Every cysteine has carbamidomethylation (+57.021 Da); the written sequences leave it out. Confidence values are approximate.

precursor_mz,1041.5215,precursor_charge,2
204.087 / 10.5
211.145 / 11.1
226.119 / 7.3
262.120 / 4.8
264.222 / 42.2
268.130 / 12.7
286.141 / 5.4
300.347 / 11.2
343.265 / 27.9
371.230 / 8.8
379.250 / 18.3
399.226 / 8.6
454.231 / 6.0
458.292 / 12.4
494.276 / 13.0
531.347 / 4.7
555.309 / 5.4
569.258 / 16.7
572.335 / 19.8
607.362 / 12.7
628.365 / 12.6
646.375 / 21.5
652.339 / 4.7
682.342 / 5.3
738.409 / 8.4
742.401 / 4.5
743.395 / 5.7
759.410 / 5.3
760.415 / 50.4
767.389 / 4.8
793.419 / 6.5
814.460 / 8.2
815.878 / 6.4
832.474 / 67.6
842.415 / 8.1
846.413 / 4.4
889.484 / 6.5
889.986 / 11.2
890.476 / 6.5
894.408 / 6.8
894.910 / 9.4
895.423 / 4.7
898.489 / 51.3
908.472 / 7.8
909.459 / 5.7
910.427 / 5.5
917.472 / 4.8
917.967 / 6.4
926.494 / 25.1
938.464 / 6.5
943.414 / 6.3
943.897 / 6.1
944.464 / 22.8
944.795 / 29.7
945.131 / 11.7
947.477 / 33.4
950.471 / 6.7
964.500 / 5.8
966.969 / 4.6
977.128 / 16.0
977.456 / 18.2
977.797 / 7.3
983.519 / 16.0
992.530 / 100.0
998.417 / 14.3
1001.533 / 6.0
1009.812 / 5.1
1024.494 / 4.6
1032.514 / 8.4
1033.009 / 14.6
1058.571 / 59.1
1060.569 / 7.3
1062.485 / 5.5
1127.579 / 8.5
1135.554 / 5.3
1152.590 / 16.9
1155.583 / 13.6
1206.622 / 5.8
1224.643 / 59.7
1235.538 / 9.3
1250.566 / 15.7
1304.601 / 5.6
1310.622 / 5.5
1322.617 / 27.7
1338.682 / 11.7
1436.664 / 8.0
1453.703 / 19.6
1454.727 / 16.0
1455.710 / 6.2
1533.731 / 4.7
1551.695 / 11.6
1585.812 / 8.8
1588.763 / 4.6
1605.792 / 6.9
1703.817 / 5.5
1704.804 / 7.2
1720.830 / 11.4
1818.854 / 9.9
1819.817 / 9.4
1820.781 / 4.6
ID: TSPLK(+4.03)DNPS(+79.97)PEPQLDDIK(+4.03)
Confidence: very strong
Mods: a SILAC label on K5, phosphorylation on S9 and a SILAC label on K18
Elemental formula: C86H133[2H]8N22O35P
Precursor error: +5.5 ppm
Explained intensity: 65%
Source protein: ELL-associated factor 1 (EAF1, Q96JC9)
Organism: Homo sapiens
Precursor neutral mass: 2081.028 Da
Ion assignments: 992.530: prec-H3PO4++; 832.474: y7; 1224.643: y11-H3PO4; 1058.571: y9; 898.489: y16-H3PO4++; 760.415: b7; 264.222: y2; 947.477: y16++; 343.265: int(PLK(+4.03)); 1322.617: y11; 926.494: b9-H3PO4; 646.375: b6; 572.335: int(PLK(+4.03)DN); 379.250: y3; 1152.590: b11-H3PO4; 569.258: int(PQLDD); 1250.566: b11; 1033.009: prec-NH3++; 494.276: y4; 268.130: b3-H2O; 607.362: y5; 628.365: b6-H2O; 458.292: int(PLK(+4.03)D); 1338.682: y12-H3PO4; 1551.695: y13; 1720.830: b16-H3PO4; 211.145: int(PL); 371.230: a4; 399.226: b4; 1032.514: prec-H2O++; 814.460: y7-H2O; 842.415: y14++; 1436.664: y12; 226.119: int(PQ); 793.419: y14-H3PO4++; 917.967: b17-H3PO4++ iso1; 454.231: int(PQLD); 743.395: b7-NH3; 1304.601: y11-H2O; 286.141: b3; 682.342: int(PQLDDI); 917.472: b17-H3PO4++; 531.347: b5; 1588.763: b14; 742.401: b7-H2O

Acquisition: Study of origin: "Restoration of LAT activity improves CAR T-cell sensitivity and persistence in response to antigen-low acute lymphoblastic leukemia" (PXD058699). This one is from Homo sapiens. The sample: strain: Jurkat (CD22BBz CAR clone) co-incubated with NALM6; material: cells; time: 15 min co-incubation; extract: phosphopeptides (TiO2 and Fe-NTA enrichment); fraction: high pH fraction 11. The proteins had been digested by trypsin. Tandem mass spectra were obtained on Q Exactive HF-X by means of HCD fragmentation.